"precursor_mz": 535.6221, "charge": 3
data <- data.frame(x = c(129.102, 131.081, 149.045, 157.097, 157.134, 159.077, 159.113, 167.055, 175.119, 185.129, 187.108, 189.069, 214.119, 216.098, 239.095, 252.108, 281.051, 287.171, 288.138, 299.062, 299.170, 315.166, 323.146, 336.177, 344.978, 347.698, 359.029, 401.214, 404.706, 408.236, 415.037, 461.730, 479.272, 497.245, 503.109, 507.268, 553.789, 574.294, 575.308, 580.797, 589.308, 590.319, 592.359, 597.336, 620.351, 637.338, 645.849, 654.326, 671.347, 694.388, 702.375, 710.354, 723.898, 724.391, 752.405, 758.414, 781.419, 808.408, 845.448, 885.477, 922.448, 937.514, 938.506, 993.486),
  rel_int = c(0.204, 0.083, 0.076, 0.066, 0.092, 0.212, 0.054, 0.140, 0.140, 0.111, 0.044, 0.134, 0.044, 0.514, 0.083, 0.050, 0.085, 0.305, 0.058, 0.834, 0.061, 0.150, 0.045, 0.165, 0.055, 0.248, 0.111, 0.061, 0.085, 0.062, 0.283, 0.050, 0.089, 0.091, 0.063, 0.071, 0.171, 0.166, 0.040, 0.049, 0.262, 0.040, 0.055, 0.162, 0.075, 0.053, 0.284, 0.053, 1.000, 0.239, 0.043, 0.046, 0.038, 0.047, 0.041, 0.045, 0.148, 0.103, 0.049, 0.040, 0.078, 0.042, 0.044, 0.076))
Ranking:
  TGGVLALANHPPSGASR, probability 0.99
Modifications: none
Monoisotopic mass: 1603.8431 Da
Precursor error: +0.9 ppm
Cleavages seen: 12 of 16
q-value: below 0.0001
From protein: Penicillin-binding protein transpeptidase domain-containing protein (FRAAL5852, Q0RDI5)
Protein positions: 311-327
Neutral mass: 1603.844 Da
Annotation:
129.102 internal GV-CO
131.081 a2
157.097 internal GV
157.134 internal LA-CO
159.077 b2
175.119 y1
185.129 internal LA
214.119 internal GGV
216.098 b3
252.108 internal NH
287.171 a4
299.170 internal LAN
315.166 b4
323.146 internal ANH
336.177 y7++
404.706 y8++
461.730 y9++
497.245 y10++
553.789 y11++
574.294 y6
580.797 y12-NH3++
589.308 y12++
637.338 y13-NH3++
645.849 y13++
654.326 y7-NH3
671.347 y7
723.898 y15++
752.405 y16++
808.408 y8
922.448 y9
993.486 y10
Probably co-isolated: MGVSPPVPER [z=2] - b2 189.069, b3 288.138, y3 401.214, y5 597.336, y6 694.388, y7 781.419, y9 937.514

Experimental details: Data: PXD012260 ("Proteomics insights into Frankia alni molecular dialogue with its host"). This sample is of Frankia alni ACN14a origin. Sample details: strain: ACN14a. Digestion protease: trypsin. MS instrument: Q Exactive.